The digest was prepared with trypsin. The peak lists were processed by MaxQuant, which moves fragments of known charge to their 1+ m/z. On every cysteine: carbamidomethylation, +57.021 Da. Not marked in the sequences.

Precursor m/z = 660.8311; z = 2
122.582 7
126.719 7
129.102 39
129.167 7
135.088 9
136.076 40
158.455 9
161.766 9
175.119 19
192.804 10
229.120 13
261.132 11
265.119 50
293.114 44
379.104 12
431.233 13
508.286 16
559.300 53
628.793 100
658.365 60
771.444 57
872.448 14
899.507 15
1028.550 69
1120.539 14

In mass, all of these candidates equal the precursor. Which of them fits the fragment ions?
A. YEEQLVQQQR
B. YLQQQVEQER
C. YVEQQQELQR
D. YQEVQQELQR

Option A. How many b and y ions does each candidate match? 8 for A, 1 for B, 1 for C and 1 for D.

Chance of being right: 99%
Annotated peaks: immonium Y (136.08) | y1 (175.12) | a2 (265.12) | b2 (293.11) | y3 (431.23) | y4 (559.30) | y5 (658.37) | y6 (771.44) | y7 (899.51) | y8 (1028.55)